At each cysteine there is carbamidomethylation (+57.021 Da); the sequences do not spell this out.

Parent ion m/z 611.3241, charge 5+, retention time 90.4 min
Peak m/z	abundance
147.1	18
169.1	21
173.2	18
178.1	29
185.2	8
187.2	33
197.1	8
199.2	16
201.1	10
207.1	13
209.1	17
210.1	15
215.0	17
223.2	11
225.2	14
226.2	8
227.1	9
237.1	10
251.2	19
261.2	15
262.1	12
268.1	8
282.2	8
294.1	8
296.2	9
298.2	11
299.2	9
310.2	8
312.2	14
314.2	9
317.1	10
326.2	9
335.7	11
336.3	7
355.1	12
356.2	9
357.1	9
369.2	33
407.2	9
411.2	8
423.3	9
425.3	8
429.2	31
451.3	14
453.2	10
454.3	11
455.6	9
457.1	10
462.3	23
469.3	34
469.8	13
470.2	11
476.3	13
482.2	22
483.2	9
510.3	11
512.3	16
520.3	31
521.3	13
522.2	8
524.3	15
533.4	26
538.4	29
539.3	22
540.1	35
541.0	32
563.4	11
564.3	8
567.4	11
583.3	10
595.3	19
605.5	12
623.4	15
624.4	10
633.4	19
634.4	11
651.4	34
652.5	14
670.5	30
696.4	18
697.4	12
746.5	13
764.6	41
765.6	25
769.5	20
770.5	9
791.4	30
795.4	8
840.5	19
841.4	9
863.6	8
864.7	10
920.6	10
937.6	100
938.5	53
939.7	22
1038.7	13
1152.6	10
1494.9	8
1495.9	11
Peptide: LLSHSLLVTLACHLPN[-17.0265]DFTPAVHASLDK - moderate
Fragment annotation: y1 147.1, b3 314.2, y6^2 335.7, b4 451.3, y4 462.3, y9^2 469.3, y5 533.4, b5 538.4, b6-H2O 633.4, b6 651.4, y6 670.5, b7-H2O 746.5, b7 764.6, b7+i 765.6, y7 769.5, y7+i 770.5, y8 840.5, y8+i 841.4, b8 863.6, y9-NH3 920.6, y9 937.6, y9+i 938.5, y10 1038.7, y14 1494.9

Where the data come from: Protease for the digest: trypsin. Fragmented by HCD. Fragment m/z values are accurate only to about 0.5.